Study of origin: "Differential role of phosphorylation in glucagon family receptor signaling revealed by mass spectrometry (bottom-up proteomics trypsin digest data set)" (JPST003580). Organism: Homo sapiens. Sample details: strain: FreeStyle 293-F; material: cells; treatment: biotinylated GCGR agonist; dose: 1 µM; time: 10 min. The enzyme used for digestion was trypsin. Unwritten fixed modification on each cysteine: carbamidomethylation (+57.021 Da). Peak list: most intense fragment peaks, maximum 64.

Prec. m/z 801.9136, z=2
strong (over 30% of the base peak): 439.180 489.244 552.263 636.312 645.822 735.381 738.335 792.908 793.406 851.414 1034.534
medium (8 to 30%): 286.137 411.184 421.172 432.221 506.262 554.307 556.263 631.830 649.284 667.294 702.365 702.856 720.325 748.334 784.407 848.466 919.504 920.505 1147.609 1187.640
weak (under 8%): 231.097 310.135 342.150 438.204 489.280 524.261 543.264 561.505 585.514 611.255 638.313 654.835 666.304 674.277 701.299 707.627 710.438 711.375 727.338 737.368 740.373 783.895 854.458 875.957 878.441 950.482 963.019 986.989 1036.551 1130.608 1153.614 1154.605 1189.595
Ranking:
1) QPTELDALVFGHLY, probability 99%
Calculated monoisotopic mass: 1601.8090 Da; Precursor mass error: +2.3 ppm; Explained intensity: 75%; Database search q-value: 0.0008; Source protein: Metaxin-2 (MTX2, O75431); Residues: 207-220; Taxon: Homo sapiens; Precursor neutral mass: 1601.813 Da; Residues the ladder does not order: Q1-E4
Peak annotations: y3 +HLY = 432.221, y4 +G = 489.244, y5 +F = 636.312, y6 +V = 735.381, y7 +L = 848.466, y8 +A = 919.504, y9 +D = 1034.534, y10 +L = 1147.609, b12^2 = 654.835, b13^2 +L = 711.375, b3-NH3 = 310.135, b4-H2O = 438.204, b4-NH3 = 439.180, b5-NH3 = 552.263, b6-H2O = 666.304, b6-NH3 = 667.294, b7-NH3 = 738.335, b8-NH3 = 851.414, b9-NH3 = 950.482, b12-H2O^2 = 645.822, b13-H2O^2 = 702.365, b13-NH3^2 = 702.856, p-H2O^2 = 792.908, p-NH3^2 = 793.406, int TE = 231.097, int PTELD = 556.263, y8 isotope = 920.505